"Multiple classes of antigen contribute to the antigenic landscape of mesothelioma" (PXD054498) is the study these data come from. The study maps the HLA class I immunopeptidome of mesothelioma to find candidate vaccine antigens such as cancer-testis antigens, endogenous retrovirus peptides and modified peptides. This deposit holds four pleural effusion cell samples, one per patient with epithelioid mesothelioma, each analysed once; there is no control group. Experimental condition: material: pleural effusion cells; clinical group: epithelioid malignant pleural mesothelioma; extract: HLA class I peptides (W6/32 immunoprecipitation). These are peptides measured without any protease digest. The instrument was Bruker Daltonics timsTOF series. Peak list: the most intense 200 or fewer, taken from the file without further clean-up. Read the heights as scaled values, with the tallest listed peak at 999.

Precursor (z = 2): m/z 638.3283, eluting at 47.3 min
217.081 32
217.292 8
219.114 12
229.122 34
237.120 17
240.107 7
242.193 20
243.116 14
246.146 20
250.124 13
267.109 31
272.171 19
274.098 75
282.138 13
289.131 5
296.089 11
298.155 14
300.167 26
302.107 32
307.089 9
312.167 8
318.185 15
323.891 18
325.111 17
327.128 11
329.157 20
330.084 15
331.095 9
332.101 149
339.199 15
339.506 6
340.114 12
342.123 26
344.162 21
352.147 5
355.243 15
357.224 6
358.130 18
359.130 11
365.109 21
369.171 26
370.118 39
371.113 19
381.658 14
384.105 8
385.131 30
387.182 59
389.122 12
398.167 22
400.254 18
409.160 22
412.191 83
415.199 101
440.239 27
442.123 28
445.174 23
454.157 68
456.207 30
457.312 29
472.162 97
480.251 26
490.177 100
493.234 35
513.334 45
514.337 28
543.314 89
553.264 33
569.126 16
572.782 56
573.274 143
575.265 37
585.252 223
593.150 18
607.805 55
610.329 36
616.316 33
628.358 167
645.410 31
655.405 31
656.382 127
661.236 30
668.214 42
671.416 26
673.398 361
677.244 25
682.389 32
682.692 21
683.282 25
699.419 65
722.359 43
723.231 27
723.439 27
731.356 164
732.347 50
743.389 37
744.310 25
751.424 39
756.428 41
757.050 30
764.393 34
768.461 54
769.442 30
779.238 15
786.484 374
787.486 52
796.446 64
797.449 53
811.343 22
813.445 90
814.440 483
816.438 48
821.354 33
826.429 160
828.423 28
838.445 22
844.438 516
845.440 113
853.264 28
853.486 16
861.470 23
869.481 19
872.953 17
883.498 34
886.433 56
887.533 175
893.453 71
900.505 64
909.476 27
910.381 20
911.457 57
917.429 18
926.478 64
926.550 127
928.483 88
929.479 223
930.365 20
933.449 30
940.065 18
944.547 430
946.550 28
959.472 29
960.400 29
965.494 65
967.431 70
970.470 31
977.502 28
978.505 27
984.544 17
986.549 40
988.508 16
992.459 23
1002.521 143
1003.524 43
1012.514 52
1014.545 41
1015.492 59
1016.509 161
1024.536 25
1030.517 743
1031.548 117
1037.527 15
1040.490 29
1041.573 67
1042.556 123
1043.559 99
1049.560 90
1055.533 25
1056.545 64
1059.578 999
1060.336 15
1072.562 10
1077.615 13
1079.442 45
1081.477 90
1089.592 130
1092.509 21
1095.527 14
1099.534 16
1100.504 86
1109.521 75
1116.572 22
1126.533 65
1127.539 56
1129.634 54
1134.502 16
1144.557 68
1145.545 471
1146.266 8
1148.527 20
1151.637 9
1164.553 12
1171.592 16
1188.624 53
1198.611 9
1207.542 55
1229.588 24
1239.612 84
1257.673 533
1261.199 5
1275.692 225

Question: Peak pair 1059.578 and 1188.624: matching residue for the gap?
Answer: The residue mass of glutamate (E) is 129.043, which matches the gap of 129.046.

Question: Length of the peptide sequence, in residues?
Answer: Peptide length = 11 residues.

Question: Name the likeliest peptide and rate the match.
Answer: SEDGTLKLWNL (0.99)

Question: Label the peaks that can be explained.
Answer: y2 (246.146), y5 (673.398), y6 (786.484), y7 (887.533), y8 (944.547), y9 (1059.578), y10 (1188.624), b2 (217.081), b5 (490.177), b7 (731.356), b8 (844.438), b9 (1030.517), b10 (1144.557), b10++ (572.782), y3-NH3 (415.199), y5-NH3 (656.382), y8-H2O (926.550), y9-H2O (1041.573), y9-NH3 (1042.556), y10-NH3 (1171.592), b4-H2O (371.113), b5-H2O (472.162), b6-H2O (585.252), b8-H2O (826.429), b9-H2O (1012.514), a8 (816.438), a9 (1002.521), a10 (1116.572), internal-LW-CO (272.171), internal-DGT (274.098), internal-LW (300.167), internal-DGTL (387.182), internal-GTLK (400.254), b7 iso1 (732.347), y6 iso1 (787.486), b8 iso1 (845.440), a9 iso1 (1003.524), y9-NH3 iso1 (1043.559)